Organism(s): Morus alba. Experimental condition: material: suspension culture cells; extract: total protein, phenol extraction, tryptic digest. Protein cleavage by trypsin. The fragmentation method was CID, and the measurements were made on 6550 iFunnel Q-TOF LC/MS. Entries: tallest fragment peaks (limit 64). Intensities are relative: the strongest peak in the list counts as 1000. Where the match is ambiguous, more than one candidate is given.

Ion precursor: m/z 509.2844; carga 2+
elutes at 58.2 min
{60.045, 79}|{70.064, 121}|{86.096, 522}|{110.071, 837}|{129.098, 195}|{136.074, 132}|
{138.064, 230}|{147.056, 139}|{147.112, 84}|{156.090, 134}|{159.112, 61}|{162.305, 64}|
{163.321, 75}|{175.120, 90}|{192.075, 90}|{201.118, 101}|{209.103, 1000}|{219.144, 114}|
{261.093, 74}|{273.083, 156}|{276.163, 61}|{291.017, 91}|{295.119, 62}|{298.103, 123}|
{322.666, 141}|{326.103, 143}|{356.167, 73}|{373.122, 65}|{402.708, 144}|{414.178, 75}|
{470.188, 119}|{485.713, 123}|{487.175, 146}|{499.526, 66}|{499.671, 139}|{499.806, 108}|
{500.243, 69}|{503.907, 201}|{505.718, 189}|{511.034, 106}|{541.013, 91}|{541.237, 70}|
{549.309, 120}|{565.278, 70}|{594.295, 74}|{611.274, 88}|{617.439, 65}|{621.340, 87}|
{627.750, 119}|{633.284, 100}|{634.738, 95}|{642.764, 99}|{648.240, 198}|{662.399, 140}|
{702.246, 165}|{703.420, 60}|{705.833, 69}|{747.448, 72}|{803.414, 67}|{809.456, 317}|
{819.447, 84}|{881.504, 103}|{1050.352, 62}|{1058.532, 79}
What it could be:
* HAFIGIGFR | high
Chemical formula: C49H72N14O10 | Monoisotopic mass: 1016.5556 Da | Intensity explained: 35% | Cleavages seen: 4 of 8 | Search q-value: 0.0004 | Neutral mass: 1016.554 Da | Residues whose order the peaks leave open: H1-A2, G5-F8
Ions assigned: 86.096 = imm. L/I | 110.071 = imm. H | 175.120 = y1 | 209.103 = b2 | 356.167 = b3 | 549.309 = y5 | 621.340 = b6-H2O | 662.399 = y6 | 809.456 = y7